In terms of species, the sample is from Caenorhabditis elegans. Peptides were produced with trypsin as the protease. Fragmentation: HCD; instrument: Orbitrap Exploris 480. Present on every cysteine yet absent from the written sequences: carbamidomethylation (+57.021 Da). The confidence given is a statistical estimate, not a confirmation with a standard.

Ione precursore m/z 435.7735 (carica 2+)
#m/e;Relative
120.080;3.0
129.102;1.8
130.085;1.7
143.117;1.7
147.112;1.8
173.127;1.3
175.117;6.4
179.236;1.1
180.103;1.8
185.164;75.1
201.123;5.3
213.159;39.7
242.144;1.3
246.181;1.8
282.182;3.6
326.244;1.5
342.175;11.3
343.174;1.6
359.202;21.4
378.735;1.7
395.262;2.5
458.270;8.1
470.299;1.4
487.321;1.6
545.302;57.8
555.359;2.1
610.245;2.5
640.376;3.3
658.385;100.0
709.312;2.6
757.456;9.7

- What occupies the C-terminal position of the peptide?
  Arginine, i.e. R.

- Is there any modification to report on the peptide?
  No modification to report.

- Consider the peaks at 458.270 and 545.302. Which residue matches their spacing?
  The difference is 87.032, which corresponds to serine (S), residue mass 87.032.

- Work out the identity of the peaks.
  y6 at 658.39, a2 at 185.16, y5 at 545.30, b2 at 213.16, y3 at 359.20, y3-NH3 at 342.18, y7 at 757.46, y4 at 458.27, y1 at 175.12, internal IS at 201.12, y6-H2O at 640.38, b4-H2O at 395.26, b3 at 326.24, internal IS-CO at 173.13

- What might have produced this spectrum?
  LVISVPSR (high)

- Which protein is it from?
  Uncharacterized protein ZK1098.3 (ZK1098.3, P34603), residues 726 to 733.

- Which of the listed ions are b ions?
  b2 and b3.

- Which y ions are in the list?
  y1, y3, y4, y5, y6 and y7.

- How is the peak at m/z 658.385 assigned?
  m/z 658.385: y6, the last 6 residues (ISVPSR), charge 1+.